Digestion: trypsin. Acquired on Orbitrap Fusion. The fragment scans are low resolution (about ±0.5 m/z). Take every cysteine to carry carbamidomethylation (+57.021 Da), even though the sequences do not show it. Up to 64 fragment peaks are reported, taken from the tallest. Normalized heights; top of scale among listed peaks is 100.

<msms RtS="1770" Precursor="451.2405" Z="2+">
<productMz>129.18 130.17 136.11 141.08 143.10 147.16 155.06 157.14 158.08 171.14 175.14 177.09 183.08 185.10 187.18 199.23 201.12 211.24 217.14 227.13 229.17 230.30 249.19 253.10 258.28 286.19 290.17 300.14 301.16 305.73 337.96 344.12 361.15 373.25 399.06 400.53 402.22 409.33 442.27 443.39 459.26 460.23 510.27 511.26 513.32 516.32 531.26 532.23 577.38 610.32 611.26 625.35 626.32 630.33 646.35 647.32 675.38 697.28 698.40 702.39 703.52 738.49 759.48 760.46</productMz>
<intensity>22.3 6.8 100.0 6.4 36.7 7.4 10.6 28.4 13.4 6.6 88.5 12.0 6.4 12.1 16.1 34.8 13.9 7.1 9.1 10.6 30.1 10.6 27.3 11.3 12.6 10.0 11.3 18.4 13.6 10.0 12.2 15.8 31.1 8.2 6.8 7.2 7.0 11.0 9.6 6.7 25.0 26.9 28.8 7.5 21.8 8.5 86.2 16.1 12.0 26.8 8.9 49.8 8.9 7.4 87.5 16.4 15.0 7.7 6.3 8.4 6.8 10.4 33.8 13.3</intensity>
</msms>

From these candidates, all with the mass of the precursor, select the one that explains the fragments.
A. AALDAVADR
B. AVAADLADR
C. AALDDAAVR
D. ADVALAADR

Answer: A
The counts of b and y ions that match are 10 for A, 4 for B, 5 for C and 5 for D.

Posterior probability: 0.99
Assigned peaks: 175.14 [y1], 290.17 [y2], 361.15 [y3], 460.23 [y4], 531.26 [y5], 646.35 [y6], 759.48 [y7], 143.10 [b2], 157.14 [y1-H2O], 513.32 [y5-H2O or a6], 532.23 [y5 isotope], 647.32 [y6 isotope], 760.46 [y7 isotope]